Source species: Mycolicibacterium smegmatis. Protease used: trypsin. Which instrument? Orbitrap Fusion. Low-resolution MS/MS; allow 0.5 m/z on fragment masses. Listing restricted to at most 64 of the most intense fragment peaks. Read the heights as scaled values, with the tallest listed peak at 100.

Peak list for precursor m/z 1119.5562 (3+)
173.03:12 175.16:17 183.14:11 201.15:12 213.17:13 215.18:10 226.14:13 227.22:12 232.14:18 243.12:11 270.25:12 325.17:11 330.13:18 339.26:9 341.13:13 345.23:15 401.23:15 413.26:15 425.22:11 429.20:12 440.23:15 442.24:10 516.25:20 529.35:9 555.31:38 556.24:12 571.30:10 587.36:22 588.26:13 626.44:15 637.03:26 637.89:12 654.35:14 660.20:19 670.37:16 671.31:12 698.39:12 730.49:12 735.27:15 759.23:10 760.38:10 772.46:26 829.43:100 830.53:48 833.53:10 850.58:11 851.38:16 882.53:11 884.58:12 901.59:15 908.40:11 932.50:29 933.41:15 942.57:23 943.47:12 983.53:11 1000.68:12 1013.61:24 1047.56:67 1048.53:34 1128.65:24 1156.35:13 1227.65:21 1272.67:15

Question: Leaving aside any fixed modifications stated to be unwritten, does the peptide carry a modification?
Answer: Yes, the following: carbamidomethylation on C20.

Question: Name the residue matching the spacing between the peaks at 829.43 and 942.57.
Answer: The separation is 113.14, consistent with leucine or isoleucine (L/I) at residue mass 113.08.

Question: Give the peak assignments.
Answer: 175.16 y1+ | 183.14 b2-H2O+ | 201.15 b2+ | 215.18 y2-NH3+ | 232.14 y2+ | 345.23 y3+ | 442.24 y4-NH3+ | 516.25 y5+ | 587.36 y6+ | 637.03 b12++ | 698.39 y7-NH3+ | 772.46 y8+ | 829.43 y9+ | 830.53 y9+ iso1 | 833.53 b7+ | 932.50 b8+ | 933.41 b8+ iso1 | 942.57 y10+ | 943.47 y10+ iso1 | 1013.61 y11+ | 1047.56 b9+ | 1048.53 b9+ iso1 | 1128.65 y12+ | 1227.65 y13+ | 1272.67 b12+

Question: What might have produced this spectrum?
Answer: SIFDRVDVDPGAVDDVIVGC(cam)VDAIGGQAGNIGR - 0.99

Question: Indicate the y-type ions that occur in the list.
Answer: y1, y2, y3, y5, y6, y8, y9, y10, y11, y12 and y13.

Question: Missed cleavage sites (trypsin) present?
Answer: 1, after R5.

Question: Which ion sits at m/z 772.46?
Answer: It is y8+ at m/z 772.46: the last 8 residues (GQAGNIGR), charge 1+.

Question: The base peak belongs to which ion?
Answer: The ion observed at m/z 829.43 is y9+. It represents the last 9 residues (GGQAGNIGR), charge 1+.